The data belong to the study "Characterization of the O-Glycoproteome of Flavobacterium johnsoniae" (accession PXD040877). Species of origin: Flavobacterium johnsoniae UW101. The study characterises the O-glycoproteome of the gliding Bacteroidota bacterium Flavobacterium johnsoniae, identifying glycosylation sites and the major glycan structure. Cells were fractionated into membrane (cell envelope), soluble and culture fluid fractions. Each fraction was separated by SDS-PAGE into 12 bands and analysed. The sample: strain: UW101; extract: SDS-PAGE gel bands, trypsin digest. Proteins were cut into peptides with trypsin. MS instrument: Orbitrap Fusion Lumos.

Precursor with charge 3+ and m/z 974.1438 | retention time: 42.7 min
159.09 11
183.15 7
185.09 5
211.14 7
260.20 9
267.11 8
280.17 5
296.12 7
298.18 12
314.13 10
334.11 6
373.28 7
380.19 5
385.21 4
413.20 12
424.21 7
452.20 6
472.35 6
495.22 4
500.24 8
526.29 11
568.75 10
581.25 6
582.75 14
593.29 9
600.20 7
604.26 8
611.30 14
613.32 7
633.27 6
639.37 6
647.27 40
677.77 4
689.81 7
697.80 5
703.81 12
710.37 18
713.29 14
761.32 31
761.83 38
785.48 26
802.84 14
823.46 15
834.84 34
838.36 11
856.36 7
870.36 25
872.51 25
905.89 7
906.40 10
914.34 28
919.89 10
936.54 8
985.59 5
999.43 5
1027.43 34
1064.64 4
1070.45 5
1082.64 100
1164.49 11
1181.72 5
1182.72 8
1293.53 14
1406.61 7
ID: GAWHEW[Dioxidation]DIHEIDM[Oxidation]AVPLSPSEVLLK
Conf.: 0.85
Close rivals: -
Mods: dioxidation on W6 and oxidation on M13; Formula: C132H198N32O41S; Calculated mass: 2919.4113 Da; Mass error: -0.6 ppm; Source protein: Glucosamine-6-phosphate deaminase (nagB, A5FB65); Location: 588-612; Taxon: Flavobacterium johnsoniae
Ion assignments: 159.09 is immonium W, 183.15 is int PL-CO, 185.09 is int SP, 211.14 is int PL, 260.20 is y2, 267.11 is int HE, 280.17 is int PLS-H2O, 296.12 is int PSE-H2O, 298.18 is int PLS, 314.13 is int PSE, 334.11 is int DM[Oxidation]A, 373.28 is y3, 380.19 is int IHE, 385.21 is int LSPS, 413.20 is int PSEV, 424.21 is a4, 452.20 is b4, 472.35 is y4, 495.22 is int DIHE, 526.29 is int PSEVL, 581.25 is b5, 582.75 is b9++, 600.20 is int HEW[Dioxidation]D, 611.30 is int PLSPSE, 639.37 is int PSEVLL, 647.27 is b10++, 703.81 is b11++, 761.32 is b12++, 761.83 is b12++ 13C, 785.48 is y7, 834.84 is b13++, 870.36 is b14++, 872.51 is y8, 914.34 is b7, 919.89 is b15++, 985.59 is y9, 999.43 is a8, 1027.43 is b8, 1064.64 is y10-H2O, 1082.64 is y10, 1164.49 is b9, 1181.72 is y11, 1293.53 is b10, 1406.61 is b11